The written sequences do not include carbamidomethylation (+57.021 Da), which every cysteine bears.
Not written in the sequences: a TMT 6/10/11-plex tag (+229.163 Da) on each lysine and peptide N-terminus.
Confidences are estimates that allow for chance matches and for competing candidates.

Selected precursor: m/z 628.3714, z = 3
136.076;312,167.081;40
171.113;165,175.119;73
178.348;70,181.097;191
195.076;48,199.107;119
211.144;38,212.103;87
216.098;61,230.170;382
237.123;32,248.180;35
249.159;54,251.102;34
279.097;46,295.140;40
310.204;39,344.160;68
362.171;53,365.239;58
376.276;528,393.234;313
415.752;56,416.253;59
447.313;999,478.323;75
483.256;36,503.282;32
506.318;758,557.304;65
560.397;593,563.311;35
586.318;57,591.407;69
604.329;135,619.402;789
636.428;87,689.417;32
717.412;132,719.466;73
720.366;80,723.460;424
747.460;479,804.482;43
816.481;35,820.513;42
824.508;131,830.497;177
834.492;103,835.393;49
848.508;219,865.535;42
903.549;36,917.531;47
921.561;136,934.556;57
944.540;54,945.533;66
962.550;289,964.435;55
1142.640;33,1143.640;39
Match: YLLQTNPTYLAK (confidence 99%)
Chemical formula: C83[13C]8H145N17[15N]2O23
Calculated mass: 1882.0970 Da
Error: -2.4 ppm
Backbone bonds with an ion: 11 of 11
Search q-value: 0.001
Explained peaks:
mz,ion
136.076,imm. Y
171.113,internal PT-CO
181.097,internal PT-H2O
199.107,internal PT
212.103,internal NP
216.098,internal TN
230.170,tag ion
344.160,internal PTY-H2O
362.171,internal PTY
365.239,a1+
376.276,y1+
393.234,b1+
447.313,y2+
478.323,a2+
506.318,b2+
560.397,y3+
591.407,a3+
619.402,b3+
719.466,a4+
723.460,y4+
747.460,b4+
820.513,a5+
824.508,y5+
830.497,b5-H2O+
848.508,b5+
903.549,y6-H2O+
921.561,y6+
934.556,a6+
944.540,b6-H2O+
945.533,b6-NH3+
962.550,b6+
1142.640,b8-H2O+
1143.640,b8-H2O+ M+1

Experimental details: Organisms in this study: Homo sapiens and Mus musculus. Sample details: material: patient-derived xenograft tumor; clinical group: ER-positive breast cancer; fraction: 05. Protein digestion was performed with trypsin. Fragmentation by HCD; spectra measured on LTQ Orbitrap.